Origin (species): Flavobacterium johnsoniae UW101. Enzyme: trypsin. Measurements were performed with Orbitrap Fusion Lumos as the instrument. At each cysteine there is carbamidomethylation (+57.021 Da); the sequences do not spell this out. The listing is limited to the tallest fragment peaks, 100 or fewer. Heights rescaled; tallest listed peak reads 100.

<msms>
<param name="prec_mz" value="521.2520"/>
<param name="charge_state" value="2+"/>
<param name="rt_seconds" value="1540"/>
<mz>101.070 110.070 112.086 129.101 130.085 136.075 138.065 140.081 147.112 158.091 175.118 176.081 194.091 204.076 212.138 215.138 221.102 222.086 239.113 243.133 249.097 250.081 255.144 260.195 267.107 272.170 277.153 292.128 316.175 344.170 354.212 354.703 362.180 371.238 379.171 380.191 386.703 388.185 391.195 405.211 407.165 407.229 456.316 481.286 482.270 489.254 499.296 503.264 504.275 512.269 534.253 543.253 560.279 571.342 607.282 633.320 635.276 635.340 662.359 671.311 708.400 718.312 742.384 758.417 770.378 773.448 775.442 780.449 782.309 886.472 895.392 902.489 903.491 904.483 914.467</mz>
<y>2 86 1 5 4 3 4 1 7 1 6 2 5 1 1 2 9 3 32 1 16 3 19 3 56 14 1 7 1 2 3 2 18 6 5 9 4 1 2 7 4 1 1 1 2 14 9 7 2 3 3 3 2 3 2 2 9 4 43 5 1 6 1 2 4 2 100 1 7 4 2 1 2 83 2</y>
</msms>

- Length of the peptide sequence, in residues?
  Peptide length = 9 residues.

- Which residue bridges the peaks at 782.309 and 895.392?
  A gap of 113.083 fits leucine or isoleucine (L/I), residue mass 113.084.

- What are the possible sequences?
  (-17.03)-QSAHDLM(+15.99)IK (very high, 99%)

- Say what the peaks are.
  - 147.112: y1
- 260.195: y2
- 407.229: y3
- 635.340: y5
- 386.703: y6(2+)
- 407.165: b4
- 635.276: b6
- 782.309: b7
- 895.392: b8
- 129.101: y1-18
- 130.085: y1-17
- 456.316: y4-64
- 571.342: y5-64
- 708.400: y6-64
- 354.703: y6-64(2+)
- 718.312: b7-64
- 379.171: a4
- 607.282: a6
- 489.254: p-64(2+)
- 101.070: imm. Q
- 110.070: imm. H